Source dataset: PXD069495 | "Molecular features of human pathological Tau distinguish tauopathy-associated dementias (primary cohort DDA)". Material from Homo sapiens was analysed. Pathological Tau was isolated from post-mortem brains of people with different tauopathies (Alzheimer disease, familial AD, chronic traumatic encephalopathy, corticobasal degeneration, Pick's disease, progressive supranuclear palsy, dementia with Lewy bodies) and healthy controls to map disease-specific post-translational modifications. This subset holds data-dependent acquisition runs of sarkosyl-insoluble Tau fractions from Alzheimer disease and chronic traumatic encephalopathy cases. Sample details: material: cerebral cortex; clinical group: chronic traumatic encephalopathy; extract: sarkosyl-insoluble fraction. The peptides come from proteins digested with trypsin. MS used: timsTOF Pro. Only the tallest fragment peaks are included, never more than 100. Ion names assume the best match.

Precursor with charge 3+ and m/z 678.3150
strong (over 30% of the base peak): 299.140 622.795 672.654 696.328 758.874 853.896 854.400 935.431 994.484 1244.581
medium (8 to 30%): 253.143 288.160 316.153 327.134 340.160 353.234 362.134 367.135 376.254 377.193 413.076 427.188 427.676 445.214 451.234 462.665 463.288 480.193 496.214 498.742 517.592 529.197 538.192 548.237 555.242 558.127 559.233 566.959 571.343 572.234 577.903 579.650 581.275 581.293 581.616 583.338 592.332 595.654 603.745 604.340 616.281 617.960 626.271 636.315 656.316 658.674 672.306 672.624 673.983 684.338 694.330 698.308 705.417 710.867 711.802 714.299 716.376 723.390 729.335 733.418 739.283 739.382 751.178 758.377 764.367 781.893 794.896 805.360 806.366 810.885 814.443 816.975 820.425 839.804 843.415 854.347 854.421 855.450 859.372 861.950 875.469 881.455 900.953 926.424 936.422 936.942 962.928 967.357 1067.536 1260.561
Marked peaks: [(376.254, "y3"), (463.288, "y4"), (592.332, "y5"), (705.417, "y6"), (994.484, "y8"), (1244.581, "y10"), (622.795, "y10^2"), (696.328, "y11^2"), (853.896, "y14^2"), (935.431, "y15^2"), (327.134, "b2"), (529.197, "b4"), (288.160, "y5-NH3^2"), (926.424, "y15-H2O^2"), (299.140, "a2"), (672.306, "prec-H2O^3"), (672.624, "prec-NH3^3"), (316.153, "internal-SDL"), (854.400, "y14^2 M+1")]
Potential peptides: {"YYSDLFSYC[Propionamide]DIESTKK": 0.99}
Modifications: propionamide on C9
Mass error: +4.7 ppm
Matched intensity: 33%
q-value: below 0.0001
Measured neutral mass: 2031.923 Da